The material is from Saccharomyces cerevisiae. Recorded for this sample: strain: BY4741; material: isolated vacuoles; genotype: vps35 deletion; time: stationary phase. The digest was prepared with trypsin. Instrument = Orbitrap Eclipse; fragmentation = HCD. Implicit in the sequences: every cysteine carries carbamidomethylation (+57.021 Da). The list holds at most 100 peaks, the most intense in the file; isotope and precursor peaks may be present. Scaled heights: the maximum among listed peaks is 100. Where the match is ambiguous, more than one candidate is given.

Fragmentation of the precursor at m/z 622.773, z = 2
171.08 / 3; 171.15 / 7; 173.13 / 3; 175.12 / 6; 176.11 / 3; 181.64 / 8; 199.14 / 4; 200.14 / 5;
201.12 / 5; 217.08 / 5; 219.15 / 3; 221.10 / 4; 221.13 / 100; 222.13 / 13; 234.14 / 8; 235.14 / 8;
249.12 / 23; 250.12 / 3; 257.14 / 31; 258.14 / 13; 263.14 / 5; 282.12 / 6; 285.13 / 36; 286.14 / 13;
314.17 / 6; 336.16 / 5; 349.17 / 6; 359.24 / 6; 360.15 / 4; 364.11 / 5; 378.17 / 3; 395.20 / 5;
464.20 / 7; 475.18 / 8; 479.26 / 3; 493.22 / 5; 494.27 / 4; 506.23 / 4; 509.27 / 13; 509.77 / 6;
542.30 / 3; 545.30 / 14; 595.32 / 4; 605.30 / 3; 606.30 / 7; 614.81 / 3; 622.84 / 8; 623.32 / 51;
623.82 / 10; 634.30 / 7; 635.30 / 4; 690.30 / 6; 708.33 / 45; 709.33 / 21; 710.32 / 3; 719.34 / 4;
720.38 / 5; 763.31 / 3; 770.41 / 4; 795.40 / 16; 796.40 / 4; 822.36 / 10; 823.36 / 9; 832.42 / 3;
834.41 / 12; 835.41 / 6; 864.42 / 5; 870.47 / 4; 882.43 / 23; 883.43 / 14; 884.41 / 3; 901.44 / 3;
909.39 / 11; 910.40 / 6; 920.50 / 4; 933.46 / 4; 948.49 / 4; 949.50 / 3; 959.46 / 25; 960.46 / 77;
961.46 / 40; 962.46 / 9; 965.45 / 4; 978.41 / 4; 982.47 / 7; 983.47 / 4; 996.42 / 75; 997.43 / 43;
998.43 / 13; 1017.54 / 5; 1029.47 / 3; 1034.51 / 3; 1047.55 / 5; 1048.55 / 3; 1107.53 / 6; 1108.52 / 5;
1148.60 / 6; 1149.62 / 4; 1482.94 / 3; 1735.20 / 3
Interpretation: TFSSNPFDDSK
P(correct): 0.99
Explained intensity: 38% | Cleavages seen: 7 of 10 | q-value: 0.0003 | Protein match: Protein HBT1 (HBT1, Q07653) | Protein positions: 766-776
Explained peaks: 221.13 [a2], 996.42 [y9], 708.33 [y6], 997.43 [y9 iso1], 249.12 [b2], 709.33 [y6 iso1], 998.43 [y9 iso2], 222.13 [a2 iso1], 909.39 [y8], 822.36 [y7], 823.36 [y7 iso1], 475.18 [internal-PFDD], 234.14 [y2], 464.20 [y4], 690.30 [y6-H2O], 910.40 [y8 iso1], 349.17 [y3], 336.16 [b3], 978.41 [y9-H2O], 360.15 [internal-PFD], 710.32 [y6 iso2], 250.12 [b2 iso1]